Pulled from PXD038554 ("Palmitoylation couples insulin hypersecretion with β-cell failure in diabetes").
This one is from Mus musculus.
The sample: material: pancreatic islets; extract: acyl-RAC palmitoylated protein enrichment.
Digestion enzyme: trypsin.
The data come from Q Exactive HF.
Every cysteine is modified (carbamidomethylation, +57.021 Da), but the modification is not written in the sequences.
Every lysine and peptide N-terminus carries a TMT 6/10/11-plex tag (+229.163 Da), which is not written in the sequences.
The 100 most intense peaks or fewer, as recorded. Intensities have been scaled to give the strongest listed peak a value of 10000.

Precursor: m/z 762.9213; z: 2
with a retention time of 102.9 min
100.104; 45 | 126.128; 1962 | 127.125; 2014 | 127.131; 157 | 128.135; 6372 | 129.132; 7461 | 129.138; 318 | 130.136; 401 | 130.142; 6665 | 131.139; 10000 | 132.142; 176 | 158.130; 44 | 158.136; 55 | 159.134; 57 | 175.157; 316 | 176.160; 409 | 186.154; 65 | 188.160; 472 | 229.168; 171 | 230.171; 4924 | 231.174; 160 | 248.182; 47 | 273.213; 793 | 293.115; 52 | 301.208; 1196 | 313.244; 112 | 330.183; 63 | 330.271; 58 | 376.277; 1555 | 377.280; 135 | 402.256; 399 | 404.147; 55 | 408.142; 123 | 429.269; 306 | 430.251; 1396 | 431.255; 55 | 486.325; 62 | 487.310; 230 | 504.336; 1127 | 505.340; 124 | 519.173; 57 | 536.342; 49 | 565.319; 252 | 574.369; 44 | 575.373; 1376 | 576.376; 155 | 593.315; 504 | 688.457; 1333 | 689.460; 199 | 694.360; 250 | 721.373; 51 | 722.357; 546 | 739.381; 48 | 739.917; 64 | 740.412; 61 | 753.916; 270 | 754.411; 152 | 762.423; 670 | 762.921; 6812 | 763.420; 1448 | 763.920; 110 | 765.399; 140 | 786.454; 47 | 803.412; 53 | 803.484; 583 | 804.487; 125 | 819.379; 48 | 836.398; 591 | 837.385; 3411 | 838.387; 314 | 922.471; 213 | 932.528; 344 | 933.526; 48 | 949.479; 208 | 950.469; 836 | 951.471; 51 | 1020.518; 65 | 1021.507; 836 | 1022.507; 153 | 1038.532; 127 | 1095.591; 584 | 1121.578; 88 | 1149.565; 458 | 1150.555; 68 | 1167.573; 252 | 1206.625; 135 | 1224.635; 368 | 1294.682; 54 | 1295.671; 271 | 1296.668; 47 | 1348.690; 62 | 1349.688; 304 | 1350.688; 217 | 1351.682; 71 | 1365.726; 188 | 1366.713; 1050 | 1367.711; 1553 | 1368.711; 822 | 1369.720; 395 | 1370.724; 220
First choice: AEYEERAAK
How sure: 0.90
Other contenders: none
Mods: only the fixed ones
Formula: C61[13C]8H111N15[15N]2O21
Share of listed intensity explained: 74%
Bonds covered: 5 of 8
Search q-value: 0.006
Protein match: Protein polybromo-1 (Pbrm1, F8VQD1)
Precursor neutral mass: 1523.828 Da
Residues whose order the peaks leave open: E5-A8
Matched peaks: reporter ion = 126.13; reporter ion = 127.13; reporter ion = 127.13; reporter ion = 128.14; reporter ion = 129.13; reporter ion = 129.14; reporter ion = 130.14; reporter ion = 130.14; reporter ion = 131.14; reporter ion 13C = 132.14; intact tag = 230.17; intact tag 13C = 231.17; a1+ = 273.21; b1+ = 301.21; y1+ = 376.28; y1+ 13C = 377.28; y5++ = 402.26; b2+ = 430.25; b2+ 13C = 431.26; a3+ = 565.32; b3+ = 593.32; a4+ = 694.36; b4+ = 722.36; parent-H2O++ = 753.92; parent-H2O++ 13C = 754.41; parent++ = 762.92; parent++ 13C = 763.42; parent++ 13C2 = 763.92; y5-NH3+ = 786.45; y5+ = 803.48; y5+ 13C = 804.49; y6+ = 932.53; y6+ 13C = 933.53; y7+ = 1095.59; a8+ = 1121.58; b8+ = 1149.57; y8-H2O+ = 1206.63; y8+ = 1224.64